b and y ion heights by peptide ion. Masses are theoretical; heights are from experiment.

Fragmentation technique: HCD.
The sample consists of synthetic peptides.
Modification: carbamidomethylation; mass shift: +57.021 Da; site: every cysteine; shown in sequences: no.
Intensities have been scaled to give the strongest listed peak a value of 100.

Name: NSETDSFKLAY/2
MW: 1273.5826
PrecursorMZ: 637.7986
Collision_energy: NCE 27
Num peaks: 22
182.0812 100 y1
202.0822 76 b2
253.1183 47 y2
331.1248 39 b3
366.2024 6 y3
432.1725 14 b4
455.2010 6 b8^2+
494.2973 22 y4
511.7431 12 b9^2+
547.1995 5 b5
580.7772 3 y10^2+
634.2314 6 b6
641.3657 21 y5
728.3978 24 y6
781.2999 11 b7
843.4247 47 y7
909.3948 20 b8
944.4724 96 y8
1022.4789 39 b9
1073.5150 49 y9
1093.5160 49 b10
1160.5470 9 y10

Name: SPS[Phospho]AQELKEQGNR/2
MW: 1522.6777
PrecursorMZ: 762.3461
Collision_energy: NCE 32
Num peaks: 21
175.1190 12 y1
185.0921 14 b2
289.1619 2 y2
346.1833 15 y3
352.0904 4 b3
423.1275 4 b4
474.2419 33 y4
487.2567 5 y8^2+
551.1861 6 b5
551.2860 13 y9^2+
586.8046 100 y10^2+
603.2845 47 y5
670.3037 31 y11^2+
680.2287 6 b6
718.8301 2 y12^2+
731.3795 49 y6
844.4636 47 y7
973.5061 55 y8
1101.5647 32 y9
1172.6018 92 y10
1339.6002 3 y11

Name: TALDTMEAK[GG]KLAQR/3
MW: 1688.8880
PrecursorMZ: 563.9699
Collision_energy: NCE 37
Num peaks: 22
173.0921 100 b2
175.1190 45 y1
303.1775 21 y2
374.2146 65 y3
401.2031 5 b4
429.2694 14 y6^2+
464.7880 28 y7^2+
487.2987 65 y4
529.3093 31 y8^2+
594.8295 39 y9^2+
615.3937 85 y5
633.2913 4 b6
645.3533 72 y10^2+
694.3661 20 b12^2+
702.8668 81 y11^2+
759.4089 44 y12^2+
794.9274 8 y13^2+
857.5316 51 y6
928.5687 68 y7
1057.6113 60 y8
1188.6517 17 y9
1289.6995 6 y10

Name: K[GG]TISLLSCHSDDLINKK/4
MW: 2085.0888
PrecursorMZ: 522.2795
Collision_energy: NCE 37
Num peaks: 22
147.1128 49 y1
275.2078 38 y2
308.2130 12 y5^2+
344.1928 53 b2
389.2507 100 y3
457.2769 38 b3
502.3347 42 y4
509.2735 13 b8^2+
535.2855 73 y9^2+
544.3090 49 b4
615.3008 37 y10^2+
615.4188 22 y5
657.3930 64 b5
658.8168 92 y11^2+
715.3588 65 y12^2+
730.4457 16 y6
771.9009 14 y13^2+
815.4169 25 y14^2+
845.4727 16 y7
932.5048 63 y8
1069.5636 35 y9
1316.6263 12 y11

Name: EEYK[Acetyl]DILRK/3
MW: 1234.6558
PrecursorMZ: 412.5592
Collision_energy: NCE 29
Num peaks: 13
147.1128 7 y1
208.6526 6 y3^2+
259.0925 3 b2
265.1947 31 y4^2+
303.2139 17 y2
322.7081 29 y5^2+
407.7609 100 y6^2+
416.2980 57 y3
489.2926 87 y7^2+
529.3820 26 y4
553.8138 4 y8^2+
644.4090 76 y5
814.5145 18 y6

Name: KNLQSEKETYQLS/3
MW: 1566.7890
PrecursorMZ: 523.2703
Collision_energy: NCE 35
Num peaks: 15
106.0499 100 y1
219.1339 92 y2
242.6475 3 b4^2+
243.1452 15 b2
356.2292 20 b3
479.2536 20 b8^2+
484.2878 31 b4
529.7775 65 b9^2+
571.3198 15 b5
611.3035 82 y5
675.3384 25 b11^2+
700.3624 42 b6
828.4574 12 b7
957.5000 14 b8
1058.5476 11 b9

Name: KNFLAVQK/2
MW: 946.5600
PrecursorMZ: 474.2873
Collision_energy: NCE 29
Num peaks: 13
147.1128 55 y1
243.1452 11 b2
275.1714 33 y2
374.2398 22 y3
390.2136 8 b3
445.2769 37 y4
503.2976 8 b4
558.3610 28 y5
574.3348 25 b5
673.4032 37 b6
705.4294 59 y6
801.4617 12 b7
819.4723 100 y7

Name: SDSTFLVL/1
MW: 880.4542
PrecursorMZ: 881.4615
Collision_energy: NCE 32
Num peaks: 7
203.0663 54 b2
231.1703 36 y2
290.0983 50 b3
391.1460 32 b4
538.2144 100 b5
651.2985 88 b6
750.3668 14 b7

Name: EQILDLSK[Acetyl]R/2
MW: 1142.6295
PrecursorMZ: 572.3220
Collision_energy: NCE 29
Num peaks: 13
175.1190 6 y1
258.1085 47 b2
345.2245 6 y2
371.1925 14 b3
387.2294 2 y6^2+
432.2565 31 y3
443.7715 2 y7^2+
484.2766 1 b4
545.3406 41 y4
599.3035 1 b5
660.3675 100 y5
773.4516 93 y6
886.5356 58 y7

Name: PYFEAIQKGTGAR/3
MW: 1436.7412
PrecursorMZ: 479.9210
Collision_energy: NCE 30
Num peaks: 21
175.1190 6 y1
246.1561 1 y2
261.1234 23 b2
295.1745 7 y6^2+
303.1775 5 y3
359.2037 4 y7^2+
404.2252 8 y4
408.1918 5 b3
415.7458 5 y8^2+
451.2643 20 y9^2+
461.2467 69 y5
515.7856 20 y10^2+
537.2344 9 b4
589.3198 100 y11^2+
608.2715 24 b5
670.8515 54 y12^2+
717.4002 34 y7
721.3555 5 b6
830.4843 10 y8
901.5214 11 y9
1030.5640 10 y10

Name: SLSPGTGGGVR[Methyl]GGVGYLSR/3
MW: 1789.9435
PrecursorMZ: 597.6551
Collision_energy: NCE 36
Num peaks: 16
175.1190 9 y1
201.1234 27 b2
262.1510 1 y2
288.1554 7 b3
375.2350 2 y3
567.8226 3 y11^2+
595.3198 3 y5
596.3333 11 y12^2+
624.8440 40 y13^2+
675.3679 44 y14^2+
703.8786 100 y15^2+
708.8651 2 b16^2+
751.4097 2 y7
752.4050 97 y16^2+
795.9210 54 y17^2+
808.4312 8 y8

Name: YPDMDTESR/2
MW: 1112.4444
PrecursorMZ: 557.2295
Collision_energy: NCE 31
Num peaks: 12
175.1190 3 y1
261.1234 7 b2
262.1510 15 y2
376.1503 6 b3
391.1936 3 y3
475.6978 100 y8^2+
492.2412 19 y4
607.2682 24 y5
622.2177 2 b5
738.3087 37 y6
853.3356 73 y7
950.3884 34 y8

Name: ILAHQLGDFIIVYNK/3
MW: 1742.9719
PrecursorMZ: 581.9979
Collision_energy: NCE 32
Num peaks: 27
147.1128 14 y1
227.1754 14 b2
261.1557 45 y2
318.6894 5 y5^2+
424.2191 65 y3
424.7349 12 b8^2+
435.2714 8 b4
498.2691 7 b9^2+
523.2875 64 y4
554.8111 1 b10^2+
563.3300 19 b5
636.3715 100 y5
676.4141 13 b6
723.8906 3 y12^2+
733.4355 6 b7
749.4556 18 y6
759.4092 4 y13^2+
815.9512 3 y14^2+
848.4625 53 b8
896.5240 4 y7
995.5309 66 b9
1011.5510 1 y8
1068.5724 4 y9
1108.6150 19 b10
1181.6565 1 y10
1221.6990 2 b11
1309.7151 1 y11

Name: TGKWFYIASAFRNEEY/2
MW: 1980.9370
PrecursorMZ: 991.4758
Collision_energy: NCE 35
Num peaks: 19
159.0764 4 b2
182.0812 5 y1
287.1714 36 b3
473.2507 83 b4
554.2093 2 y4
620.3191 29 b5
783.3824 19 b6
857.3788 15 y6
896.4665 7 b7
912.4412 2 y14^2+
928.4159 17 y7
967.5036 3 b8
1015.4479 51 y8
1054.5356 2 b9
1086.4851 100 y9
1199.5691 89 y10
1362.6324 95 y11
1509.7009 80 y12
1695.7802 37 y13